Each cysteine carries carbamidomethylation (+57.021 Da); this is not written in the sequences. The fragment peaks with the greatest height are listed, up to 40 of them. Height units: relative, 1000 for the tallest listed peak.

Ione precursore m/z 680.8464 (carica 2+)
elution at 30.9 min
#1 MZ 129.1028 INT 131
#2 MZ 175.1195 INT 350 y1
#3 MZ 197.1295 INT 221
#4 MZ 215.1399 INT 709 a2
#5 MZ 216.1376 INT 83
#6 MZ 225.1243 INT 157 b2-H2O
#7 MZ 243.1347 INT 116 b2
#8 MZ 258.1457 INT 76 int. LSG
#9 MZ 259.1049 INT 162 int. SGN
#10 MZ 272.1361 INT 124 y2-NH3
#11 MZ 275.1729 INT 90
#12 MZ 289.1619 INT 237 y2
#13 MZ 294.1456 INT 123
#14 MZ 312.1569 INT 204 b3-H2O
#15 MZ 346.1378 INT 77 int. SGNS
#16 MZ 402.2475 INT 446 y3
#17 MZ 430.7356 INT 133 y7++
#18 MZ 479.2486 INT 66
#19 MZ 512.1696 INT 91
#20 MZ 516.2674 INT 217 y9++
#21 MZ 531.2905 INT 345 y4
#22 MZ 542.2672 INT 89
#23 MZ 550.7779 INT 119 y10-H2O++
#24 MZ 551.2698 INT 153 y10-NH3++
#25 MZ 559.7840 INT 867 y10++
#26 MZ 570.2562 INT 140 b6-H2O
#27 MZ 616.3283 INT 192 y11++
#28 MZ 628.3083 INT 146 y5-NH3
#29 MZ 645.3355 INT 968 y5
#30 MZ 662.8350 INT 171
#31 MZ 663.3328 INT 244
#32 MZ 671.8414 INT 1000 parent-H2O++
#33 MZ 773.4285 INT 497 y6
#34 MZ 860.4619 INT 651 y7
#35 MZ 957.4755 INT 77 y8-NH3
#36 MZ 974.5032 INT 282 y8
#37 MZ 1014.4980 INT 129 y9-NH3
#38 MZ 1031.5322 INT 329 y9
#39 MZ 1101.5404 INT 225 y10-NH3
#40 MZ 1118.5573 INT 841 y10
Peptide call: ELSGNSKNELNR, 0.99
Elemental formula: C54H93N19O22
Precursor mass error: +2.9 ppm
Matched intensity: 88%
Bond coverage: 11 of 11
Species: Homo sapiens
Observed mass: 1359.678 Da
Residues the ladder does not order: none

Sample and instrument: The sample was taken from Homo sapiens. Fragmentation used: HCD.